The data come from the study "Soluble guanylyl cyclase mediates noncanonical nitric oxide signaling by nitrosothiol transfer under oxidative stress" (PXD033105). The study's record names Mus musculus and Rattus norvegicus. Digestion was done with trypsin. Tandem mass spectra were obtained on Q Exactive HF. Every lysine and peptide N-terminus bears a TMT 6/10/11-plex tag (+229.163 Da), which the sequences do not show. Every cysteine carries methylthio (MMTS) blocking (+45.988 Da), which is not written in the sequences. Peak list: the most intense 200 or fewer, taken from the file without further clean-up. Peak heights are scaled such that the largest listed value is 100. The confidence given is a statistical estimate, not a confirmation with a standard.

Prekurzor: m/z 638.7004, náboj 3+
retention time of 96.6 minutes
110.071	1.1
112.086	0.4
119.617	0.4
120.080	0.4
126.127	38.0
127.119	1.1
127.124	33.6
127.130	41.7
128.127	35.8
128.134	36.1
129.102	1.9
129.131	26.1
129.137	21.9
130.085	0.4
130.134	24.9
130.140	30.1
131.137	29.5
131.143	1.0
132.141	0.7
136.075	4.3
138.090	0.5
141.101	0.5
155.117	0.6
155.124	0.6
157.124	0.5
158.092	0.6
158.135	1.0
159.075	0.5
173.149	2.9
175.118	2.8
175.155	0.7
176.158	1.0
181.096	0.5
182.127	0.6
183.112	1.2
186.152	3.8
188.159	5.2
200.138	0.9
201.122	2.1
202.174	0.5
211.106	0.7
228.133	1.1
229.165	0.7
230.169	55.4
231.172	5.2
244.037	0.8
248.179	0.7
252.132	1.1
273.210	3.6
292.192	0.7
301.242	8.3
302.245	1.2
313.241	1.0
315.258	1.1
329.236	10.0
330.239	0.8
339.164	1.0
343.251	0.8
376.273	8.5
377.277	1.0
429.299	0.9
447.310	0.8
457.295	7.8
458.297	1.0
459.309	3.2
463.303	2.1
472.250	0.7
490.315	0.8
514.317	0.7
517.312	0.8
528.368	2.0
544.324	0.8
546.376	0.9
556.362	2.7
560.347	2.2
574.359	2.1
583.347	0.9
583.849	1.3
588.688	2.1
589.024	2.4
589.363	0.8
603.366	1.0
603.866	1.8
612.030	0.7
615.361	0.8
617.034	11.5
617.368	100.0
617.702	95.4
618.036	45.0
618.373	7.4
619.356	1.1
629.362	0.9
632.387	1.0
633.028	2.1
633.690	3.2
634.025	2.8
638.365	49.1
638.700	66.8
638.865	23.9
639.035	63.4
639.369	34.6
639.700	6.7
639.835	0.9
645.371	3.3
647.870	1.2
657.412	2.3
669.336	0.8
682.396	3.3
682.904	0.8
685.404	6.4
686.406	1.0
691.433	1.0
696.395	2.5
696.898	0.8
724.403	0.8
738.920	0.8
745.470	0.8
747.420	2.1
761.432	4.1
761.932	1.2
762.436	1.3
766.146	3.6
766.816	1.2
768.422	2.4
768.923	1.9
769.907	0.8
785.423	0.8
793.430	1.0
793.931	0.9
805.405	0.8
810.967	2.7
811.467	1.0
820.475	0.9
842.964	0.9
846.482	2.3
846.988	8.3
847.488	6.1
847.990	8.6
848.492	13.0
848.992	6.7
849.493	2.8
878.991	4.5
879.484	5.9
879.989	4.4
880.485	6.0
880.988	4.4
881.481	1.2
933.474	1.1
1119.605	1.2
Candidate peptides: {"VQVEYKGEM(+15.99)K": "99%"}
Molecular formula: C77[13C]12H147N16[15N]3O24S; Monoisotopic mass: 1913.0901 Da; Precursor neutral mass: 1913.079 Da
Annotation: tag reporter 126.127 | tag reporter 127.119 | tag reporter 127.124 | tag reporter 127.130 | tag reporter 128.127 | tag reporter 128.134 | tag reporter 129.131 | tag reporter 129.137 | tag reporter 130.134 | tag reporter 130.140 | tag reporter 131.137 | tag reporter 131.143 | tag reporter isotope 132.141 | imm Y 136.075 | intact tag 230.169 | intact tag isotope 231.172 | a1 301.242 | a1 isotope 302.245 | b1 329.236 | b1 isotope 330.239 | y1 376.273 | y1 isotope 377.277 | a2 429.299 | b2 457.295 | b2 isotope 458.297 | y2-CH4SO 459.309 | a3 528.368 | b3 556.362 | b6^2+ 603.366 | precursor-CH4SO^3+ 617.368 | precursor-CH4SO^3+ isotope 617.702 | precursor-CH4SO^3+ 2nd isotope 618.036 | precursor-CH4SO^3+ 3rd isotope 618.373 | precursor-NH3^3+ 633.028 | precursor^3+ 638.700 | precursor^3+ isotope 639.035 | precursor^3+ 2nd isotope 639.369 | precursor^3+ 3rd isotope 639.700 | y4-CH4SO 645.371 | a4 657.412 | b4 685.404 | b4 isotope 686.406 | b8^2+ 696.395 | b8^2+ isotope 696.898 | y9-CH4SO^2+ 761.432 | y9-CH4SO^2+ isotope 761.932 | y9-CH4SO^2+ 2nd isotope 762.436 | b9^2+ 769.907 | y9^2+ 793.430 | y9^2+ isotope 793.931